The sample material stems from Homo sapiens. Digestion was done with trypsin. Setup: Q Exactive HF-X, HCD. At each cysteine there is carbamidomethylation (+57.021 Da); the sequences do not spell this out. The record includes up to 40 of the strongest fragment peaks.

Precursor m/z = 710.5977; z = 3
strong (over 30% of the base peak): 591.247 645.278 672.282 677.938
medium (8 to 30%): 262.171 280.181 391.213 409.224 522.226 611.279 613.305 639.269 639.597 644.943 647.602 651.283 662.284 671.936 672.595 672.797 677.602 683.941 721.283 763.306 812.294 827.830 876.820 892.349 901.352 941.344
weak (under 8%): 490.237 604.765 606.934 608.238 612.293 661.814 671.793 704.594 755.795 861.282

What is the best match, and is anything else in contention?
* DR[Label:13C(6)]EDS[Phospho]PER[Label:13C(6)]CS[Phospho]DSDEEK[Label:2H(4)] (prob. 0.90)
* DR[Label:13C(6)]EDS[Phospho]PER[Label:13C(6)]CSDS[Phospho]DEEK[Label:2H(4)] (prob. 0.05)
Localization is not certain.

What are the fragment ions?
262.17 -> y2-H2O, 280.18 -> y2, 391.21 -> y3-H2O, 409.22 -> y3, 490.24 -> b8-H3PO4^2+, 522.23 -> b4, 591.25 -> b5-H3PO4, 608.24 -> y9^2+, 611.28 -> y5, 677.94 -> parent-H3PO4^3+, 704.59 -> parent-H2O^3+, 721.28 -> y11^2+, 755.80 -> y12-H3PO4^2+, 812.29 -> b13-H3PO4^2+, 861.28 -> b13^2+, 876.82 -> b14-H3PO4^2+, 941.34 -> b15-H3PO4^2+

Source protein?
Clathrin interactor 1 (CLINT1, Q14677), residues 223 to 238.

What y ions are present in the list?
y2, y3, y5, y9 and y11.

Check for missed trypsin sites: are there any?
The peptide contains none.

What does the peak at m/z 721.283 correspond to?
mz=721.283; ion=y11^2+; description=the last 11 residues (PERCSDSDEEK), charge 2+